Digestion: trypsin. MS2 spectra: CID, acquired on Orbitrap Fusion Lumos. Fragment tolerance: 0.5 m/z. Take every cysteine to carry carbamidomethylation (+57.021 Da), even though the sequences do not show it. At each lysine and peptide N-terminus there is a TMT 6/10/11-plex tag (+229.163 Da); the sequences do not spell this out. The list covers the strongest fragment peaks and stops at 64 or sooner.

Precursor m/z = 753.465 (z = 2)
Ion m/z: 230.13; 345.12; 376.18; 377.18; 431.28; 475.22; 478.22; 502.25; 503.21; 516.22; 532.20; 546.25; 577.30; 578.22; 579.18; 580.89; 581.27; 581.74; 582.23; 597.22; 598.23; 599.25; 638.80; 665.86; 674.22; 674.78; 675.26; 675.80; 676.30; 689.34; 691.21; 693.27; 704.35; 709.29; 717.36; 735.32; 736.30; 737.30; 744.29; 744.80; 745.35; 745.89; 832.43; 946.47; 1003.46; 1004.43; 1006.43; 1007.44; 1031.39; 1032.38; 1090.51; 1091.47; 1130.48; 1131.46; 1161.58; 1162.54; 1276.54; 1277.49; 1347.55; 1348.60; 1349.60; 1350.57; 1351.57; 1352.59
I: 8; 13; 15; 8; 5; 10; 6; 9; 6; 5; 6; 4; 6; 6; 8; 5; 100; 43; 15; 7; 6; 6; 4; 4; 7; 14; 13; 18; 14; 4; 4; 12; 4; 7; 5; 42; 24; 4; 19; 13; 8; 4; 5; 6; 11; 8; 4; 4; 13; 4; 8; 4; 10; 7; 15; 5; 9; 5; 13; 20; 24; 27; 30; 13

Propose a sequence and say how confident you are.
* DASGNKVK - 99%

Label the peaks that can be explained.
m/z 581.27: y7++
m/z 744.29: parent-H2O++
m/z 1161.58: y7
m/z 376.18: y1
m/z 345.12: b1
m/z 1031.39: b6
m/z 1003.46: y5
m/z 1130.48: b7
m/z 475.22: y2 or a3
m/z 502.25: y5++
m/z 1090.51: y6
m/z 1004.43: y5 M+1
m/z 674.22: b5
m/z 1131.46: b7 M+1
m/z 532.20: a4
m/z 946.47: y4
m/z 832.43: y3
m/z 1162.54: y7 M+1
m/z 1032.38: b6 M+1
m/z 1091.47: y6 M+1

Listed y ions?
y1, y3, y4, y5, y6 and y7.